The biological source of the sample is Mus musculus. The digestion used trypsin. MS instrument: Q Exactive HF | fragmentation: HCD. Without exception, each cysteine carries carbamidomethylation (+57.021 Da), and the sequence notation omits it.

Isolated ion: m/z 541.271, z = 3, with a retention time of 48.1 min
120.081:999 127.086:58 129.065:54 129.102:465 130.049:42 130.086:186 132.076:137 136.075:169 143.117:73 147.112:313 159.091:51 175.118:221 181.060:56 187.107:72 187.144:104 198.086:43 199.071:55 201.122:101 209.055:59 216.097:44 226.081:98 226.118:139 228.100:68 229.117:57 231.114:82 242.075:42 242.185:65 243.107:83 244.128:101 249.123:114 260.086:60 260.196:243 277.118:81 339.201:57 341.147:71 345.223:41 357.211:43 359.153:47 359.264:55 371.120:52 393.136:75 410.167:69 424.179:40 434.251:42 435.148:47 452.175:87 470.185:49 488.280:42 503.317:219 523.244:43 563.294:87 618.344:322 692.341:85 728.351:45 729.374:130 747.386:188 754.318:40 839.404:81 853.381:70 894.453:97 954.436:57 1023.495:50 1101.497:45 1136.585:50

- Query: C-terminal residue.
  Lysine [K].

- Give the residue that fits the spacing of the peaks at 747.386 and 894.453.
  Here the gap is 147.067, a match for phenylalanine (F) with its residue mass of 147.068.

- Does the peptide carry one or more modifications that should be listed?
  Negative.

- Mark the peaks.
  147.112: y1 +K, 260.196: y2 +L, 359.264: y3 +V, 503.317: y5 +GS, 618.344: y6 +D, 747.386: y7 +E, 894.453: y8 +F, 1023.495: y9 +E, 1136.585: y10 +L, 243.107: b2 +NQ, 728.351: b6, 129.102: y1-H2O, 130.086: y1-NH3, 242.185: y2-H2O, 729.374: y7-H2O, 226.081: b2-NH3, 187.107: internal SV, 242.075: internal DGS-H2O, 244.128: internal DK, 249.123: internal EF-CO, 260.086: internal DGS, 277.118: internal EF, 357.211: internal DKL, 359.153: internal DGSV, 120.081: F immonium

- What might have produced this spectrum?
  #1 NQDKLEFEDGSVLK, 99%